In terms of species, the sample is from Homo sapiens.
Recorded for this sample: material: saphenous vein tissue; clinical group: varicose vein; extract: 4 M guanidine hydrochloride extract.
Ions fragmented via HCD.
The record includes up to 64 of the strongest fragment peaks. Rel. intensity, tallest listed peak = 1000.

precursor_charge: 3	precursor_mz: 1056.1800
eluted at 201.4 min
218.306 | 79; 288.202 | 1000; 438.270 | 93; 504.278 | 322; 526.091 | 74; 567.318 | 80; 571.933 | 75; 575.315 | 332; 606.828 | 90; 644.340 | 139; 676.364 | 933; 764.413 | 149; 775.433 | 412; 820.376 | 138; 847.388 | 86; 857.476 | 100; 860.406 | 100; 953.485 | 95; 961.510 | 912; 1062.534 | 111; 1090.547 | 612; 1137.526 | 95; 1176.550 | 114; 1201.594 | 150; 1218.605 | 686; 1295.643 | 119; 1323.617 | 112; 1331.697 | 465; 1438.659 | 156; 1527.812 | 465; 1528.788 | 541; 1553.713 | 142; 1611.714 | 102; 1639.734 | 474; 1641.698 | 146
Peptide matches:
1. STLEGRPSAYNFDNSPVLQEWVTATDIR (prob. 0.90)
Mods: none
Chemical formula: C139H212N38O47
Explained intensity: 82%
Cleavages seen: 15 of 27
Species: Homo sapiens
Order not shown by the fragments: S1-R6, P7-Y10, N14-S15, P16-V17, T25-D26, I27-R28
Ion assignments:
y_2: 288.202
y_4: 504.278
y_5: 575.315
y_6: 676.364
y_7: 775.433
y_8: 961.510
y_9: 1090.547
y_10: 1218.605
y_11: 1331.697
y_13: 1527.812
y_13^2: 764.413
b_6: 644.340
b_10: 1062.534
b_11: 1176.550
b_12: 1323.617
b_13: 1438.659
b_15: 1639.734
b_15^2: 820.376
y_10-NH3: 1201.594
a_12: 1295.643
int(PVLQ): 438.270
int(PVLQE): 567.318